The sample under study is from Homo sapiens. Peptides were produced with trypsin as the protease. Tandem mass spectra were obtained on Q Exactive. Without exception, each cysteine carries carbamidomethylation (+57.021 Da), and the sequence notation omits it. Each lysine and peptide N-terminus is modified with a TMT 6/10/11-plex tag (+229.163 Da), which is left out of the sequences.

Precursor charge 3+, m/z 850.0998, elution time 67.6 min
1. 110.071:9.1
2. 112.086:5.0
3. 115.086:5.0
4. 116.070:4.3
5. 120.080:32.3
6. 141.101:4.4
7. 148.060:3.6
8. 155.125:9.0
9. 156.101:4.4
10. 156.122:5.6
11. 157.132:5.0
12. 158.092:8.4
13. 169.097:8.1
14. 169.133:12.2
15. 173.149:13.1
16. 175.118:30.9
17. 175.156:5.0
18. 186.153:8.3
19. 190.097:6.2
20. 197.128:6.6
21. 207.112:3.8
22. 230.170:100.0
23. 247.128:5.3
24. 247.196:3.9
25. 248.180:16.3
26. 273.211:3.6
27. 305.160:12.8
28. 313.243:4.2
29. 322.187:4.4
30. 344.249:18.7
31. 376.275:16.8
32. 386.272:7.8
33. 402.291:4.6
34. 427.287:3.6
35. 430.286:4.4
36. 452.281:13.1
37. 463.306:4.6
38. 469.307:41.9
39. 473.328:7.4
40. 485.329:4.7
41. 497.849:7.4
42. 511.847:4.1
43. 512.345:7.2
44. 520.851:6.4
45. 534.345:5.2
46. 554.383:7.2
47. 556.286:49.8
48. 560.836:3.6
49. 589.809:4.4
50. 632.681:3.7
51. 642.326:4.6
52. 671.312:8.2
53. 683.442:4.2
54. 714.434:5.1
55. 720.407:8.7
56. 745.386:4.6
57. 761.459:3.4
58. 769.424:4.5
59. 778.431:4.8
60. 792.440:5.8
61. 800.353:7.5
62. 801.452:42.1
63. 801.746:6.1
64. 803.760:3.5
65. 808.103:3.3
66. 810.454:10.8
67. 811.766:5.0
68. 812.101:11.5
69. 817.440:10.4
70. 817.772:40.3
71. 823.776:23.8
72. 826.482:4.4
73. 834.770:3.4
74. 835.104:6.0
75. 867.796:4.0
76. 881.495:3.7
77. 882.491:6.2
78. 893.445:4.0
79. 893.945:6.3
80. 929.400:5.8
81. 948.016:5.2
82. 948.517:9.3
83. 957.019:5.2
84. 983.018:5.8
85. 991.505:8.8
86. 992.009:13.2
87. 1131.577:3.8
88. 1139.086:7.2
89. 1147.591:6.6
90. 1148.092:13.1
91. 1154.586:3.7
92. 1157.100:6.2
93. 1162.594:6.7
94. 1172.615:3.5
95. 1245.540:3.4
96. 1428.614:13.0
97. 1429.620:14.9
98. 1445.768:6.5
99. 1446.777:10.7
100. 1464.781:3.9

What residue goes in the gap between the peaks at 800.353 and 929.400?
Here the gap is 129.047, a match for glutamate (E) with its residue mass of 129.043.

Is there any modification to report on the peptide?
Yes, as follows: phosphorylation on T2.

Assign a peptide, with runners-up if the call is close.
{"RT[Phospho]PVKPSSVEEEDSFFR": 0.99}

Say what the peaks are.
imm R-NH3 at 112.086, imm F at 120.080, y1-NH3 at 158.092, y1 at 175.118, intact tag at 230.170, y2-NH3 at 305.160, y2 at 322.187, b1 at 386.272, b2-H3PO4 at 469.307, b5-H3PO4(2+) at 511.847, int PVK at 554.383, y4 at 556.286, b5(2+) at 560.836, y5 at 671.312, b4-H2O at 745.386, b10-H3PO4(2+) at 761.459, y6 at 800.353, b10-H2O(2+) at 801.452, b10(2+) at 810.454, precursor-H3PO4(3+) at 817.440, y13(2+) at 893.445, y13(2+) iso1 at 893.945, y7 at 929.400, b13-H3PO4(2+) at 948.016, b13-H3PO4(2+) iso1 at 948.517, y15(2+) at 991.505, y15(2+) iso1 at 992.009, y12 at 1428.614, y12 iso1 at 1429.620